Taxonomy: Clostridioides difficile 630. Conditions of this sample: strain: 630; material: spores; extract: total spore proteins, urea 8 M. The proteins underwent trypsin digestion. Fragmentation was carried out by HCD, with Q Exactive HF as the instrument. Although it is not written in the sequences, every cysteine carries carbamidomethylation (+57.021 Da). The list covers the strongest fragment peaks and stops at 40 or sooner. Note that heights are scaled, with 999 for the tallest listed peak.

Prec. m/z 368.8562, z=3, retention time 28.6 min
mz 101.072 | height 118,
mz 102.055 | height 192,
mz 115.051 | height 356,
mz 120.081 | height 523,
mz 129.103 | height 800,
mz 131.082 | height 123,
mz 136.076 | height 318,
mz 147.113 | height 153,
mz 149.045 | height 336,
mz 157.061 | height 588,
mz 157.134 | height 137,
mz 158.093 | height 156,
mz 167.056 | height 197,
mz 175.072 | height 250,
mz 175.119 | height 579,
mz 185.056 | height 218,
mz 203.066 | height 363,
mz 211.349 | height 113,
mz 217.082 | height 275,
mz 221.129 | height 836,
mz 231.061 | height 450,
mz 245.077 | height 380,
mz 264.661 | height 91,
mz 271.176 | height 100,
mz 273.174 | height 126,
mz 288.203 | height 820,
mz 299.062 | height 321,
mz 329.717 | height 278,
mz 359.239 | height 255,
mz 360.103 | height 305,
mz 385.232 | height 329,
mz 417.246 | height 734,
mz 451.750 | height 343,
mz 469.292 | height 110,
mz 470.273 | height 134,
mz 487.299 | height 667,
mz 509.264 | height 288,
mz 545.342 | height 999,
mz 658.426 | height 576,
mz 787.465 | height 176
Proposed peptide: SDDELKELR 0.99
Elemental formula: C45H77N13O19
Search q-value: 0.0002
Protein's organism: Clostridioides difficile
Fragment ions: E immonium = 102.055 | y(1)-NH3 = 158.093 | a(2) = 175.072 | y(1) = 175.119 | b(2)-H2O = 185.056 | b(2) = 203.066 | int(DE-CO) = 217.082 | int(DD) = 231.061 | int(DE) = 245.077 | y(4)-NH3++ = 264.661 | y(2)-NH3 = 271.176 | y(4)++ = 273.174 | y(2) = 288.203 | y(5)++ = 329.717 | int(DDE) = 360.103 | y(6)-H2O++ = 385.232 | y(3) = 417.246 | y(7)++ = 451.750 | y(8)++ = 509.264 | y(4) = 545.342 | y(5) = 658.426 | y(6) = 787.465